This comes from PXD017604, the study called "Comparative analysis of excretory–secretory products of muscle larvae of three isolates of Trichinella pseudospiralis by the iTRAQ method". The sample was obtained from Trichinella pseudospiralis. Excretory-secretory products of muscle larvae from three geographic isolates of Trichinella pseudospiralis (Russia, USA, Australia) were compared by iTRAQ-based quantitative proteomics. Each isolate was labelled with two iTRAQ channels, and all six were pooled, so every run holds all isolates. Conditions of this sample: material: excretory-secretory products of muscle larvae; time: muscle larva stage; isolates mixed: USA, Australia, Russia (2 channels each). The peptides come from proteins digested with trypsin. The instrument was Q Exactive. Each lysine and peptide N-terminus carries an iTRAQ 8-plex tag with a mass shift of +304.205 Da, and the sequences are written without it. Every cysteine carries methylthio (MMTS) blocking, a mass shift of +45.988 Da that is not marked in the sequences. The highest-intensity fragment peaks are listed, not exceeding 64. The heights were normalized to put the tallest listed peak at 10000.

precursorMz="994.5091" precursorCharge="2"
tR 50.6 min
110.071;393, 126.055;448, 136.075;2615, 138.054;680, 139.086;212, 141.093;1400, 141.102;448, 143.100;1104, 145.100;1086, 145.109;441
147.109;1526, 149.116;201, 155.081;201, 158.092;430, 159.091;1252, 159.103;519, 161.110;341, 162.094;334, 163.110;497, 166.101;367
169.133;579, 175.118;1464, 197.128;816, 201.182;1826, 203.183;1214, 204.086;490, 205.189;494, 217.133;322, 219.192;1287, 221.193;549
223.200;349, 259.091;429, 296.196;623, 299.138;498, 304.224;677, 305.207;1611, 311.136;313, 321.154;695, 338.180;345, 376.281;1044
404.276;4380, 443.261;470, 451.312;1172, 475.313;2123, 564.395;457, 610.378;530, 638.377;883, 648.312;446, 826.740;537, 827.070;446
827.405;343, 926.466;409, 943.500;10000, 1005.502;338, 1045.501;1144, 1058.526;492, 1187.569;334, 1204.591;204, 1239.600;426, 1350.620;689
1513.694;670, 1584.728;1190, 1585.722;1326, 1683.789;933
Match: VAYYEDPVVFYYR (0.99)
PTMs: only the fixed ones; Formula: C90[13C]7H134N19[15N]O25; Cleavages seen: 9 of 12; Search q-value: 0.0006
Assigned peaks: {"imm Y": 136.08, "y1-NH3+": 158.09, "int(PV-CO)": 169.13, "y1+": 175.12, "int(PV)": 197.13, "int(PVV)": 296.20, "int(FY)": 311.14, "y2-NH3+": 321.15, "y2+": 338.18, "a1+": 376.28, "b1+": 404.28, "int(PVVF)": 443.26, "b2+": 475.31, "a3+": 610.38, "b3+": 638.38, "y4+": 648.31, "y7-NH3+": 926.47, "y7+": 943.50, "b6+": 1045.50, "y8+": 1058.53, "y9+": 1187.57, "y10+": 1350.62, "y11+": 1513.69, "y12+": 1584.73, "y12+ 13C": 1585.72}